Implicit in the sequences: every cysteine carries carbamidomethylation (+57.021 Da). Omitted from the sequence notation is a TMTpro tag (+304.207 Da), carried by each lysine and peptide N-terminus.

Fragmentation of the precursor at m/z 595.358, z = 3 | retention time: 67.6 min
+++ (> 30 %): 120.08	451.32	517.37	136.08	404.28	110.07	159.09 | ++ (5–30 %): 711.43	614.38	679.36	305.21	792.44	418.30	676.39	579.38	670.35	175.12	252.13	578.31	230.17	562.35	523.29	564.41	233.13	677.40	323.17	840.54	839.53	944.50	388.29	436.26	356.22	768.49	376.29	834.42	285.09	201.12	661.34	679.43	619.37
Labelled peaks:
451.32 → y1 +K
614.38 → y2 +Y
711.43 → y3 +P
356.22 → y3(2+)
404.28 → b1 +V
517.37 → b2 +I
768.49 → b5 +PPG
839.53 → b6 +A
376.29 → a1
252.13 → int PPG
323.17 → int PPGA
120.08 → immonium F
136.08 → immonium Y
305.21 → whole tag
840.54 → b6 iso1
Putative IDs: {"VIPPGAFSPYK": "99%"}
Calculated monoisotopic mass: 1783.0529 Da
Matched intensity: 59%

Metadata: The sample was sourced from Homo sapiens. Sample details: material: cells. Digestion protease: trypsin. Fragmentation: HCD.